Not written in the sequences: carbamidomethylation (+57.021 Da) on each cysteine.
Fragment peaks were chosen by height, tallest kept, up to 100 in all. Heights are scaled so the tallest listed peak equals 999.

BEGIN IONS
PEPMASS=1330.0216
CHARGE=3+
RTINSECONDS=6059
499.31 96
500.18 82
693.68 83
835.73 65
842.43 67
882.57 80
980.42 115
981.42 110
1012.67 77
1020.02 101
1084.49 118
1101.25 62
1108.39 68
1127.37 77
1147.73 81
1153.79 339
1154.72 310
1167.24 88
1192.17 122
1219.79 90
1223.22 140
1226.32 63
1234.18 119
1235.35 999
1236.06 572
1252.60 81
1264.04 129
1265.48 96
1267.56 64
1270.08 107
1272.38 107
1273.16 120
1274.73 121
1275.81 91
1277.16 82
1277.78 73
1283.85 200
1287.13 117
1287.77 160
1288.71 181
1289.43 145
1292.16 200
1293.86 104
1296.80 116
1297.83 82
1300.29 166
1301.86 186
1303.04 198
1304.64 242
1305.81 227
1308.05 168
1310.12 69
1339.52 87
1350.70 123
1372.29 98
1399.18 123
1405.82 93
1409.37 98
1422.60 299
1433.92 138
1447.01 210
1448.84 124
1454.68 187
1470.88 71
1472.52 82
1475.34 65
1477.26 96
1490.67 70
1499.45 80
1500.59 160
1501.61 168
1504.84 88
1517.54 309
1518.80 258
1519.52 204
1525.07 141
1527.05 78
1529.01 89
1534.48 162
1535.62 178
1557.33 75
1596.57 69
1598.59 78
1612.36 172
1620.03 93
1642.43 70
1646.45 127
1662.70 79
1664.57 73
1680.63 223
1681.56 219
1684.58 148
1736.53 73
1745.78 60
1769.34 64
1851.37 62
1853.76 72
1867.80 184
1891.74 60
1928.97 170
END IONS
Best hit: SWQTAASTVSASN(+0.98)LIYPIFVTDVPDDVQPIASLPGVAR selected as M+1
Estimated probability: 45%
Precursor neutral mass: 3987.043 Da (M+1 peak)
Assigned peaks: y23(2+) = 1235.35 | y22(2+) = 1153.79 | y15-NH3 = 1517.54 | y13-H2O = 1304.64 | y13-H2O 13C = 1305.81 | y24(2+) or b13 = 1292.16 | y15 13C = 1535.62 | b15-NH3 = 1501.61 | y15 = 1534.48 | b15-H2O = 1500.59 | y10 = 980.42 | b19(2+) = 1020.02 | y5 = 499.31 | y26(2+) = 1405.82 | y32-H2O(2+) = 1662.70 | b16-NH3 = 1664.57 | y11 = 1108.39 | b18 = 1891.74

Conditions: The digesting enzyme was trypsin. Peptides were fragmented with CID. The fragment scans are low resolution (about ±0.5 m/z).